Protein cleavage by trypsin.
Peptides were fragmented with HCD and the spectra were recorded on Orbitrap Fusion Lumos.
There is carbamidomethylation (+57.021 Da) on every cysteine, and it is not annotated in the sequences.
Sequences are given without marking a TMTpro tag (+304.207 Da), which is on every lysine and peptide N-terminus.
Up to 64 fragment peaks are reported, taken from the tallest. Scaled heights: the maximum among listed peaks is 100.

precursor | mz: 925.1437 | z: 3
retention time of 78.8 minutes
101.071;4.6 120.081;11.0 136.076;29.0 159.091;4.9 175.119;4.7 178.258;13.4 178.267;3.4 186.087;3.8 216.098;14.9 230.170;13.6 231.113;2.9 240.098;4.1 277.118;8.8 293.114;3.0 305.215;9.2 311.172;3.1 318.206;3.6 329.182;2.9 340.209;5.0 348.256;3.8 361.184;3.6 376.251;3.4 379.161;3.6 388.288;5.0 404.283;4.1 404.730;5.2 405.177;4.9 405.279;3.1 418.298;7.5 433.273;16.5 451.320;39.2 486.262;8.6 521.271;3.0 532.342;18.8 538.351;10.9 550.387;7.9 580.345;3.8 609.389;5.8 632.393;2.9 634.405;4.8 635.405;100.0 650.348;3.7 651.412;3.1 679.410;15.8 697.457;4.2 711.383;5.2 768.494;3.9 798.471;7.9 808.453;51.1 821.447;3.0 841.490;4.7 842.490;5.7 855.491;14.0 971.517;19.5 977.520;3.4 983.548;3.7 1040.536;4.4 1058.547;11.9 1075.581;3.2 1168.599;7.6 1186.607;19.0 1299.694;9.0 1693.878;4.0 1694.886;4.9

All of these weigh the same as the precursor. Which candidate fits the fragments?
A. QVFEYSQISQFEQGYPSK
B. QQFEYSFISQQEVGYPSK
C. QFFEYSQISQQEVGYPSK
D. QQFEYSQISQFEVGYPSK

A
Matches (b and y ions) = 15 for A, 7 for B, 8 for C and 7 for D.

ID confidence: 0.90
Assignments: y3+ (635.405), b4+ (808.453), y1+ (451.320), imm. Y (136.076), b5+ (971.517), b7+ (1186.607), b2+ (532.342), b1+ (433.273), b3+ (679.410), int SQ (216.098), y5+ (855.491), b6+ (1058.547), imm. F (120.081), y2+ (538.351), whole tag (305.215), b8+ (1299.694), int FE (277.118), y4+ (798.471), b7-H2O+ (1168.599), int QFE (405.177), imm. Q (101.071), b6-H2O+ (1040.536), int QG (186.087), y6+ (983.548), int YSQ (379.161), y3++ (318.206), int SQI-H2O (311.172), a1+ (405.279), a3+ (651.412), int EY (293.114), int SQI (329.182)